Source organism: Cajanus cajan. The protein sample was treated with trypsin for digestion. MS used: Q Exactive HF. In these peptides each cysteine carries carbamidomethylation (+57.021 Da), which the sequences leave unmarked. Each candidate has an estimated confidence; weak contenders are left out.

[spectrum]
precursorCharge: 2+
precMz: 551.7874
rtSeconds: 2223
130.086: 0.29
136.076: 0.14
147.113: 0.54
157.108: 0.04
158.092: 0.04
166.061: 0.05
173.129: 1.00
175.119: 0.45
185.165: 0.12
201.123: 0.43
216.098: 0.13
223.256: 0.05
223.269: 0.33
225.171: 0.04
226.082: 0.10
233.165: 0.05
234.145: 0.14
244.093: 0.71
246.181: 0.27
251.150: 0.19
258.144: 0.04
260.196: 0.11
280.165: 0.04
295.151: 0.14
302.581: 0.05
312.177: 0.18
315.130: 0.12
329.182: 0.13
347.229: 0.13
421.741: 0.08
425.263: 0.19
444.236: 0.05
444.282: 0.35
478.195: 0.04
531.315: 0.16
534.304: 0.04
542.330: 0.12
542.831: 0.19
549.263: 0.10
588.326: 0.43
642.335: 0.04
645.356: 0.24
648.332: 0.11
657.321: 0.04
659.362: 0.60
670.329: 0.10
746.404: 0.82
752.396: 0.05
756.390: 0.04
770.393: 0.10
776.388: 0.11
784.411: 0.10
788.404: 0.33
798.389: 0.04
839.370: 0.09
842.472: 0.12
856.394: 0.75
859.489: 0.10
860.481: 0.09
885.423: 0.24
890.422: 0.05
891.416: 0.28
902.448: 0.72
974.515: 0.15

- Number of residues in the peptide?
  9 residues.

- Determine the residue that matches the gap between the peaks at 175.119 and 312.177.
  Difference 137.058, in line with histidine (H) (residue mass 137.059).

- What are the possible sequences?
  SLNEAYIHR (confidence 99%)

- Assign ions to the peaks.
  136.076 [imm. Y] | 157.108 [y1-H2O] | 158.092 [y1-NH3] | 173.129 [a2] | 175.119 [y1] | 201.123 [b2] | 295.151 [y2-NH3] | 312.177 [y2] | 315.130 [int(NEA)] | 425.263 [y3] | 478.195 [int(NEAY)] | 588.326 [y4] | 642.335 [y5-NH3] | 659.362 [y5] | 770.393 [y6-H2O] | 788.404 [y6] | 885.423 [y7-NH3] | 902.448 [y7]
Probably co-isolated: VLDGAVGTTDR, 2+, precursor 552.29. Ions: 549.263 [y5] | 648.332 [y6] | 776.388 [y8] | 891.416 [y9]